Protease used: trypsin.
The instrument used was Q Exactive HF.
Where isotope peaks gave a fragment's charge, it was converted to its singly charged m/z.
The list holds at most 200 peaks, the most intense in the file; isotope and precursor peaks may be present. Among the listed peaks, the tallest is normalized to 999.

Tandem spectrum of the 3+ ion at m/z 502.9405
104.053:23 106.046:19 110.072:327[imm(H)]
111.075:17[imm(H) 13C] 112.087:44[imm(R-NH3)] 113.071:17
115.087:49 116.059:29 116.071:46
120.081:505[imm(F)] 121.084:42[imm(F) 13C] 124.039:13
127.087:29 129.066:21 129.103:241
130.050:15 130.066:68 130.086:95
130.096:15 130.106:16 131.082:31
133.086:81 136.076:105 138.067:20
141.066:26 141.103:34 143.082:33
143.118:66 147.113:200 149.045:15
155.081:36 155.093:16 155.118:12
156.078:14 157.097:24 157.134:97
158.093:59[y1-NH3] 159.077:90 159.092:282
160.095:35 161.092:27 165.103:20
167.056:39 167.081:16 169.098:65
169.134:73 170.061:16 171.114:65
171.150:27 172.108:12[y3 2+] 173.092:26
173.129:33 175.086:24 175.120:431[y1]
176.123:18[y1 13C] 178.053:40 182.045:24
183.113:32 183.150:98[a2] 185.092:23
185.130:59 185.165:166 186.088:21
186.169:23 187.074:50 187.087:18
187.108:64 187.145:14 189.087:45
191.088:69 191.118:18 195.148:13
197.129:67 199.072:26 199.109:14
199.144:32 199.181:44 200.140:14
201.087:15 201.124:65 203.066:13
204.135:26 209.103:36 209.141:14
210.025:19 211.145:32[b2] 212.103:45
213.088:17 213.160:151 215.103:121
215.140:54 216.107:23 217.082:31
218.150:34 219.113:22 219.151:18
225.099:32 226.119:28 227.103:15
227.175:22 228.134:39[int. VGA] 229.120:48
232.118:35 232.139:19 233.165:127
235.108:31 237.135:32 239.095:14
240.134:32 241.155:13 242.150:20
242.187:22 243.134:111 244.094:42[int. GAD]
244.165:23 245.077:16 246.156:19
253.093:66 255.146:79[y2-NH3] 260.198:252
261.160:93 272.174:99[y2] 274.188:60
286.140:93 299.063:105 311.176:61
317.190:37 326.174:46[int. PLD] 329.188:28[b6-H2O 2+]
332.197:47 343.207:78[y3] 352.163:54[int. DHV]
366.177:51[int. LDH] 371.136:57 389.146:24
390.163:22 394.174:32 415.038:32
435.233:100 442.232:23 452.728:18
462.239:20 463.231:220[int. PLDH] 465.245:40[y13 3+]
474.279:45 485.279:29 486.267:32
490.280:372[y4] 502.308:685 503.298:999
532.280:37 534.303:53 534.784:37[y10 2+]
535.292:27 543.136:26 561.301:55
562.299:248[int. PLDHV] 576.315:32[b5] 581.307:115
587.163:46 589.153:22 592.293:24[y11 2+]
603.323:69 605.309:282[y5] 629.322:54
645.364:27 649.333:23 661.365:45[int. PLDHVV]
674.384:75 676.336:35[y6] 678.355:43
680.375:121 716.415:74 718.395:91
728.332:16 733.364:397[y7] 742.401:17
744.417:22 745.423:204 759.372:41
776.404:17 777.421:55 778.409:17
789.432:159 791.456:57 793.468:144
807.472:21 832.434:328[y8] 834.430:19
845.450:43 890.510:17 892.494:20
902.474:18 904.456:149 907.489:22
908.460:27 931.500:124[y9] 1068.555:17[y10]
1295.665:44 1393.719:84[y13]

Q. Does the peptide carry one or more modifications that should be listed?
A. Nope.

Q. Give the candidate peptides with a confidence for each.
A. IPLDHVVGADFAPR (confidence 99%)